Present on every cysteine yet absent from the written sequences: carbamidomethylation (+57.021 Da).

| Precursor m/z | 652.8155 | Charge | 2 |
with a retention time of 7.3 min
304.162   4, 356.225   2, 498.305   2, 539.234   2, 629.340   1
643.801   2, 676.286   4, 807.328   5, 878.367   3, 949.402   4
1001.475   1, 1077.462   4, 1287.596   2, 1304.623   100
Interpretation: KVQAAMAEGDER
Estimated confidence: near certain
Mods: none
Formula: C52H89N17O20S
Intensity explained: 98%
From protein: ROK family protein (Amuc_0590, B2UPF0)
Protein positions: 364-375
Organism: Akkermansia muciniphila
Observed mass: 1303.616 Da
Order taken from the database: K1-V2, A7-D10, E11-R12
Interpreted peaks: 1304.623: parent; 807.328: y7; 949.402: y9; 1077.462: y10; 304.162: y2; 676.286: y6; 878.367: y8; 643.801: parent-H2O²⁺; 356.225: b3; 539.234: y10²⁺; 498.305: b5; 1001.475: b10; 629.340: b6

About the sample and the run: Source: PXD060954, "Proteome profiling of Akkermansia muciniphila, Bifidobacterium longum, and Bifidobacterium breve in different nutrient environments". The sample derives from Akkermansia muciniphila ATCC BAA-835. The sample: strain: ATCC BAA-835; treatment: monoculture; medium: BHI base medium; material: cell pellet; time: 24 h. Digestion of the proteins employed trypsin. Measured on timsTOF Pro.